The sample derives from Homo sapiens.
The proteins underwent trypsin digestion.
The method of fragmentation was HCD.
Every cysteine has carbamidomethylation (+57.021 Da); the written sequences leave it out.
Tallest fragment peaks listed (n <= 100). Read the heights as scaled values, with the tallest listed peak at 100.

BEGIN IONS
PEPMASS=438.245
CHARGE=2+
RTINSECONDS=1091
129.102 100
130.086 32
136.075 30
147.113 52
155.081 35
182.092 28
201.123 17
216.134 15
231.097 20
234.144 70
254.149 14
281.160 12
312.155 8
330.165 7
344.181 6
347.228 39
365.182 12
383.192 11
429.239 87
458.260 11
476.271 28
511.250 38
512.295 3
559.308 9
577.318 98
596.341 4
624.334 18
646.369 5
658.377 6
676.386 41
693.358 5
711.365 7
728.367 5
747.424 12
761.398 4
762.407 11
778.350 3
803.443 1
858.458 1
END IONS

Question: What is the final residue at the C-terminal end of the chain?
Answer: That is lysine (K).

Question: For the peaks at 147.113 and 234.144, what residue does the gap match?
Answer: Subtraction gives 87.031, which matches the residue mass of serine (S) (87.032).

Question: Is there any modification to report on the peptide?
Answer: The answer is no.

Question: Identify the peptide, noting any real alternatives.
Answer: QAVTELSK
Estimated confidence: 0.99

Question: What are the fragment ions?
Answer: 129.102 (y1-H2O), 130.086 (y1-NH3), 147.113 (y1), 182.092 (b2-H2O), 201.123 (VT internal), 216.134 (y2-H2O), 231.097 (TE internal), 234.144 (y2), 281.160 (b3-H2O), 312.155 (VTE-H2O internal), 330.165 (VTE internal), 344.181 (TEL internal), 347.228 (y3), 383.192 (b4-NH3), 429.239 (prec-H2O++), 458.260 (y4-H2O), 476.271 (y4), 511.250 (b5-H2O), 559.308 (y5-H2O), 577.318 (y5), 624.334 (b6-H2O), 658.377 (y6-H2O), 676.386 (y6), 711.365 (b7-H2O), 747.424 (y7)

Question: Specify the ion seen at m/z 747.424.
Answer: The peak at m/z 747.424 comes from y7, that is, the last 7 residues (AVTELSK), charge 1+.

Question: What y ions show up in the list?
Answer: y1, y2, y3, y4, y5, y6 and y7.